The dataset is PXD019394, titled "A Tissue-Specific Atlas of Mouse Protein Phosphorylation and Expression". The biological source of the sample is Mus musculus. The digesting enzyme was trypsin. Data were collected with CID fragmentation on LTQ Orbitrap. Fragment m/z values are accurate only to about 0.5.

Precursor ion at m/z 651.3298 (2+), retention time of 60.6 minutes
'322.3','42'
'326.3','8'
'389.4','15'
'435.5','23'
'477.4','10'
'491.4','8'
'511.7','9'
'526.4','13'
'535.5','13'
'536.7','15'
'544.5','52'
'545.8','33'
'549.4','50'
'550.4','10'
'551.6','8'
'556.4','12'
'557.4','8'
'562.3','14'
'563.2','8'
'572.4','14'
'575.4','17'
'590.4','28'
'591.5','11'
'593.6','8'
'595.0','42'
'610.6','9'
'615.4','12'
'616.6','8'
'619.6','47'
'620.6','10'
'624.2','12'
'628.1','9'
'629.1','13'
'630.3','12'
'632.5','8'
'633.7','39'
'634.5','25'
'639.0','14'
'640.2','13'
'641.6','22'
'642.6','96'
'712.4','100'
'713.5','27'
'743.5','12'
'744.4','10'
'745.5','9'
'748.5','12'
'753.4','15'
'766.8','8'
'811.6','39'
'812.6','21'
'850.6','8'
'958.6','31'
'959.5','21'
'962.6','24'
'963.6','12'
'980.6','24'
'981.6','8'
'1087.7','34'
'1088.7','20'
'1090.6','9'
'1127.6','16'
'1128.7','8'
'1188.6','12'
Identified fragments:
mz,ion
322.3,y2
326.3,b3-H2O
435.5,y3
491.4,b4
544.5,y8^2
549.4,y4
550.4,y4 isotope
572.4,b5-H2O
590.4,b5
591.5,b5 isotope
595.0,y9^2
642.6,precursor-H2O^2
712.4,y5
713.5,y5 isotope
753.4,b6
811.6,y6
812.6,y6 isotope
850.6,b7-NH3
958.6,y7
959.5,y7 isotope
962.6,b8-H2O
980.6,b8
981.6,b8 isotope
1087.7,y8
1088.7,y8 isotope
1127.6,b9
1128.7,b9 isotope
1188.6,y9
ID: ITEM[Oxidation]VYNIFR (prob. 99%)
Formula: C59H92N14O17S; Mass error: -2.7 ppm; Backbone bonds with an ion: 9 of 9; Source protein: Neurobeachin (Nbea, Q9EPN1); Protein positions: 902-911; Stretches of unproven order: none